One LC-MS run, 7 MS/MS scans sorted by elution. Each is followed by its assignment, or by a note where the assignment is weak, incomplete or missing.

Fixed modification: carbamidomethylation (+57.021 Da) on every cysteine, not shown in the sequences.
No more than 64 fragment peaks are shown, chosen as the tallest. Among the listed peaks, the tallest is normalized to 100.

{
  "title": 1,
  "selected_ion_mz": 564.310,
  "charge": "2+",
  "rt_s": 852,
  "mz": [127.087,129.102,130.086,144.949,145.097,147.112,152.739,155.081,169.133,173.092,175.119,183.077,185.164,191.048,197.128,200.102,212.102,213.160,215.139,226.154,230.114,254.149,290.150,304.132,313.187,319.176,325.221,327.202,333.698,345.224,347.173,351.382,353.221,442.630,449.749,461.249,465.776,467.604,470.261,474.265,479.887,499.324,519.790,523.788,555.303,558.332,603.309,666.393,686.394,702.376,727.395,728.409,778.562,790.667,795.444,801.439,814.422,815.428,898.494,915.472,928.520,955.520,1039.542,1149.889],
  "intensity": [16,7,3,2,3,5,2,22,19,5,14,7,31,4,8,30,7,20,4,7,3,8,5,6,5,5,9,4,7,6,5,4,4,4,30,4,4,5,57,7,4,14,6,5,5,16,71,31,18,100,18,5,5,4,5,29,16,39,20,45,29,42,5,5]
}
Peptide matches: {"ATGPVVEQ[Deamidated]AVR": "firm"}
Modified residues: deamidation on Q8; Intensity explained: 41%; Bond coverage: 8 of 10
Matched peaks: 175.12: y1, 345.22: y3, 474.27: y4, 603.31: y5, 702.38: y6, 801.44: y7, 898.49: y8, 449.75: y8++, 955.52: y9, 173.09: b2, 230.11: b3, 1039.54: y10-NH3, 155.08: b2-H2O, 212.10: b3-H2O, 145.10: a2, 555.30: precursor-H2O++, 254.15: internal GPV, 353.22: internal GPVV

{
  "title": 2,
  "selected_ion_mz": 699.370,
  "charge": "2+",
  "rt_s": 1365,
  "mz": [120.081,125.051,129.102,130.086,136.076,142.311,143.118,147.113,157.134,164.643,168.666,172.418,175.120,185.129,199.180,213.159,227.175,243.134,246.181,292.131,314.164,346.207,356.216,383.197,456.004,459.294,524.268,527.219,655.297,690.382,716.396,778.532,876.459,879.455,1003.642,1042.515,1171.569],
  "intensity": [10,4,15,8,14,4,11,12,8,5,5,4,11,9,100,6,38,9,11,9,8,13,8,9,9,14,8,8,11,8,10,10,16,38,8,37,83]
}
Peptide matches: {"LIEYYQ[Deamidated]QLAQK": "tentative", "LIEYYQQ[Deamidated]LAQK": "tentative"}
Matched peaks (best match): 147.11: y1, 346.21: y3, 459.29: y4, 716.40: y6, 879.46: y7, 1042.52: y8, 1171.57: y9, 227.18: b2, 356.22: b3, 129.10: y1-H2O, 130.09: y1-NH3, 199.18: a2, 157.13: internal LA-CO, 185.13: internal LA, 243.13: internal IE, 136.08: Y immonium

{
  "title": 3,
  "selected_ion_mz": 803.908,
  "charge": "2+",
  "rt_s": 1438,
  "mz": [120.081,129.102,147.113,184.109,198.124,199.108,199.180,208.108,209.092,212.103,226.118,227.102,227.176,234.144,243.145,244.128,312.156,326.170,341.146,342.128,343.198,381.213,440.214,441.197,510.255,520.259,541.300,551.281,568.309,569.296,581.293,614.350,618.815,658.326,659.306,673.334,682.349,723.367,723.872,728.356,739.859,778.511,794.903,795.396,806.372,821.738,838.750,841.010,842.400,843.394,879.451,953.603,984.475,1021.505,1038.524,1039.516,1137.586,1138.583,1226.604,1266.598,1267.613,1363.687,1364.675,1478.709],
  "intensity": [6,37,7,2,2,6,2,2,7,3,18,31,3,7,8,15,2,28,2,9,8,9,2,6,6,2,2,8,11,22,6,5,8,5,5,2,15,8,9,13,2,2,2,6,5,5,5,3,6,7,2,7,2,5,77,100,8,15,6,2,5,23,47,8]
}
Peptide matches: {"KN[Deamidated]PEVPVNFAEFSK": "fair", "KNPEVPVN[Deamidated]FAEFSK": "speculative"}
Matched peaks (best match): 147.11: y1, 234.14: y2, 381.21: y3, 510.26: y4, 581.29: y5, 728.36: y6, 842.40: y7, 1038.52: y9, 1137.59: y10, 1363.69: y12, 682.35: y12++, 1478.71: y13, 739.86: y13++, 244.13: b2, 569.30: b5, 879.45: b8, 1226.60: b11, 129.10: y1-H2O, 1021.51: y9-NH3, 673.33: y12-H2O++, 226.12: b2-H2O, 227.10: b2-NH3, 551.28: b5-H2O, 541.30: a5, 794.90: precursor-H2O++, 795.40: precursor-NH3++, 326.17: internal PEV, 342.13: internal N[Deamidated]PE, 441.20: internal N[Deamidated]PEV, 120.08: F immonium

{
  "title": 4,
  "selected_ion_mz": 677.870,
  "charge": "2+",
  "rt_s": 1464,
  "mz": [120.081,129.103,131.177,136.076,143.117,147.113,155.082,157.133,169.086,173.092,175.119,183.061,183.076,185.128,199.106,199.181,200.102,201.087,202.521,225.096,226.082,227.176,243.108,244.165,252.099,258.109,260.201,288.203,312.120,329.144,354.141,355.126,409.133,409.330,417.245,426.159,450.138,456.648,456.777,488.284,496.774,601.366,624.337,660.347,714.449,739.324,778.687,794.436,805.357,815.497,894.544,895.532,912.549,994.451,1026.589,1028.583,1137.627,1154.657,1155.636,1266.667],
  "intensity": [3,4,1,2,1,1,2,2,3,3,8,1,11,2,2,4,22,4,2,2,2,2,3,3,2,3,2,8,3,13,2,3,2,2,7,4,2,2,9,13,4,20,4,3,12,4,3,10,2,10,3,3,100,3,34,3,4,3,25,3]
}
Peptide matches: {"AQQ[Deamidated]NPTLLAELR": "firm"}
Modified residues: deamidation on Q3; Intensity explained: 79%; Bond coverage: 10 of 11
Matched peaks: 175.12: y1, 288.20: y2, 417.25: y3, 488.28: y4, 601.37: y5, 714.45: y6, 815.50: y7, 912.55: y8, 456.78: y8++, 1026.59: y9, 1155.64: y10, 200.10: b2, 329.14: b3, 894.54: y8-H2O, 895.53: y8-NH3, 1137.63: y10-H2O, 1266.67: y11-NH3, 183.08: b2-NH3, 312.12: b3-NH3, 426.16: b4-NH3, 157.13: internal LA-CO, 173.09: internal AE-CO, 185.13: internal LA, 199.11: internal PT, 199.18: internal LL-CO, 201.09: internal AE, 227.18: internal LL, 258.11: internal QQ[Deamidated]

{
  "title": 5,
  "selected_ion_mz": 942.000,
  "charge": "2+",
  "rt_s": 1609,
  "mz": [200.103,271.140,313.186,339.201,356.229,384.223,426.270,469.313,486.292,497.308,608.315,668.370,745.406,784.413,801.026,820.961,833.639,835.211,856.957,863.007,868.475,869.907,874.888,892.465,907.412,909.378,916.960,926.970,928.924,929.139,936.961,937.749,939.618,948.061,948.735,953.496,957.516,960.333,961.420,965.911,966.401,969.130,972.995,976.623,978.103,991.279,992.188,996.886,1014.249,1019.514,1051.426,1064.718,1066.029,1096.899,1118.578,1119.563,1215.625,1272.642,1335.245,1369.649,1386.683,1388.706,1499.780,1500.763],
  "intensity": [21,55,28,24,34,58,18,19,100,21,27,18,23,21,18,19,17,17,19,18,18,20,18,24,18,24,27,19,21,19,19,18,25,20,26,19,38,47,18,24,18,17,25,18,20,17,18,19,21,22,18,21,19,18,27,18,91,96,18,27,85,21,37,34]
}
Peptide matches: {"AAGALLNGPPQ[Deamidated]FSTAPEIK": "firm"}
Modified residues: deamidation on Q11; Intensity explained: 45%; Bond coverage: 10 of 18
Matched peaks: 486.29: y4, 745.41: y7, 892.47: y8, 1118.58: y10, 1215.63: y11, 608.32: y11++, 1272.64: y12, 1386.68: y13, 1499.78: y14, 200.10: b3, 271.14: b4, 384.22: b5, 497.31: b6, 668.37: b8, 1369.65: y13-NH3, 356.23: a5, 469.31: a6, 313.19: internal AGAL

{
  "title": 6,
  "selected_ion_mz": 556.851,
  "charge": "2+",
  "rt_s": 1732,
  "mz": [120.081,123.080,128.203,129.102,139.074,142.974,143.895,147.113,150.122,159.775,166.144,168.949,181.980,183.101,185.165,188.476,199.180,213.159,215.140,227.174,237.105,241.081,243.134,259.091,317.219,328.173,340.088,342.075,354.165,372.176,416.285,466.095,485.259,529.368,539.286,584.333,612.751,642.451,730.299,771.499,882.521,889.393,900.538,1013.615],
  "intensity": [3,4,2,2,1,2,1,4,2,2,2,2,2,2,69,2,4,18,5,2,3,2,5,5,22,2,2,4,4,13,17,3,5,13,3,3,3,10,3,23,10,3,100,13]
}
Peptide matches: {"VIEQ[Deamidated]LLVGLK": "firm"}
Modified residues: deamidation on Q4; Intensity explained: 87%; Bond coverage: 8 of 9
Matched peaks: 147.11: y1, 317.22: y3, 416.29: y4, 529.37: y5, 642.45: y6, 771.50: y7, 900.54: y8, 1013.62: y9, 213.16: b2, 584.33: b5, 129.10: y1-H2O, 882.52: y8-H2O, 185.17: a2, 199.18: internal LL-CO, 215.14: internal IE-CO, 227.17: internal LL, 241.08: internal EQ[Deamidated]-H2O, 243.13: internal IE, 259.09: internal EQ[Deamidated], 354.17: internal IEQ[Deamidated]-H2O, 372.18: internal IEQ[Deamidated], 485.26: internal IEQ[Deamidated]L

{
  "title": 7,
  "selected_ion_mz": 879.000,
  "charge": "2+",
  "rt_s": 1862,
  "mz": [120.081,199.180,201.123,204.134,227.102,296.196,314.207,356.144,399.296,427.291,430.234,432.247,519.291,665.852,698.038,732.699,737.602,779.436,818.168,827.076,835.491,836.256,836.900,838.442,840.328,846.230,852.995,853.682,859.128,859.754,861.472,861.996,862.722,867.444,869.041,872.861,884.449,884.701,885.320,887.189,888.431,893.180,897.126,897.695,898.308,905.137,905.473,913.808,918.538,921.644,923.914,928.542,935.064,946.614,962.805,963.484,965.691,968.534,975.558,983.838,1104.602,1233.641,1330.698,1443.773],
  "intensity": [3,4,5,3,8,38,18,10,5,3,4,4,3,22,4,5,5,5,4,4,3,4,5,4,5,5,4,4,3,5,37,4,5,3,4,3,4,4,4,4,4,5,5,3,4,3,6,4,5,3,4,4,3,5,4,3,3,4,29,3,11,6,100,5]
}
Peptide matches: {"LSIIPQ[Deamidated]EPVLFSGTVR": "firm"}
Modified residues: deamidation on Q6; Intensity explained: 62%; Bond coverage: 8 of 15
Matched peaks: 519.29: y5, 779.44: y7, 975.56: y9, 1104.60: y10, 1233.64: y11, 1330.70: y12, 665.85: y12++, 1443.77: y13, 201.12: b2, 314.21: b3, 427.29: b4, 296.20: b3-H2O, 861.47: b8-H2O, 399.30: a4, 227.10: internal PQ[Deamidated], 356.14: internal PQ[Deamidated]E, 120.08: F immonium

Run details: Sampled organism(s): Homo sapiens. Digested with trypsin. Ions fragmented via HCD.